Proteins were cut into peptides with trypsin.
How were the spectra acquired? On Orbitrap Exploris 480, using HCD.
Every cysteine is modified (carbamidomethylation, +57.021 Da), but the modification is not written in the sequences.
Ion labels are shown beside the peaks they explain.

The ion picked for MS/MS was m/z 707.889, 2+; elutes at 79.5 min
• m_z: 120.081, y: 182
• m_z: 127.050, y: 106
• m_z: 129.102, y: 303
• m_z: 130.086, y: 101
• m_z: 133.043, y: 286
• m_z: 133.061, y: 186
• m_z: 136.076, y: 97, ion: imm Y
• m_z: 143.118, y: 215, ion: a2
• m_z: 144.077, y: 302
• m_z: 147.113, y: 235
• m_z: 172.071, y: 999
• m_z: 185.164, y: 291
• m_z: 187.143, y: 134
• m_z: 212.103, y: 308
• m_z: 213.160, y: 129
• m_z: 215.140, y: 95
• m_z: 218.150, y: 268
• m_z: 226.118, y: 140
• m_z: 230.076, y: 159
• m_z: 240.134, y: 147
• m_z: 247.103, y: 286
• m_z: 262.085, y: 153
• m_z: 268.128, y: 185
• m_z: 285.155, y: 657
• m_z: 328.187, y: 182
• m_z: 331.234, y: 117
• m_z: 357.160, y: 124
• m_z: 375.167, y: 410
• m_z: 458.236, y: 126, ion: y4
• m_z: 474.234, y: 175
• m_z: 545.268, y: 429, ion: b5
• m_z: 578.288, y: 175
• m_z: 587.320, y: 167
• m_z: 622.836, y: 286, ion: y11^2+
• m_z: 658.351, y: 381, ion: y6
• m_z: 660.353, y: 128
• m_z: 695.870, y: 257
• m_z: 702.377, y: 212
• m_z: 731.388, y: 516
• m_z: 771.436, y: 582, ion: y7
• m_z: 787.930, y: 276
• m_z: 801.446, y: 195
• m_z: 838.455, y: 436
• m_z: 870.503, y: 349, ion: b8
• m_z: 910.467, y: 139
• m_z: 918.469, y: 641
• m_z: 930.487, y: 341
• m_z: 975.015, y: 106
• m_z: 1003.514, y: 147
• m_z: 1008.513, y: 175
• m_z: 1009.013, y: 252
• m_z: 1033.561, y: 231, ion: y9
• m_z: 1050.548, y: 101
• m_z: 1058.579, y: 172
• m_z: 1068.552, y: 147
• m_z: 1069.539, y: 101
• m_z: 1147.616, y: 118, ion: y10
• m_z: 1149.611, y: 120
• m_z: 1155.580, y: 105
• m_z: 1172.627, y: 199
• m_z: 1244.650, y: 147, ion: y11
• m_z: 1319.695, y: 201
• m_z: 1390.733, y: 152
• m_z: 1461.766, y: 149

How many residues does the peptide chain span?
The peptide is 13 residues long.

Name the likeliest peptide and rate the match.
1. GIPNYVLISPEGR, 99%
Likely interfering peptide: NGLCTIAAFNKEVNEQLAK [z=3] - y1 147.11, b2 172.07, y2 218.15, b3 285.16, y3 331.23, y6 702.38, y7 801.45, y8 930.49, y9 1058.58, y10 1172.63, y11 1319.70, y12 1390.73, y13 1461.77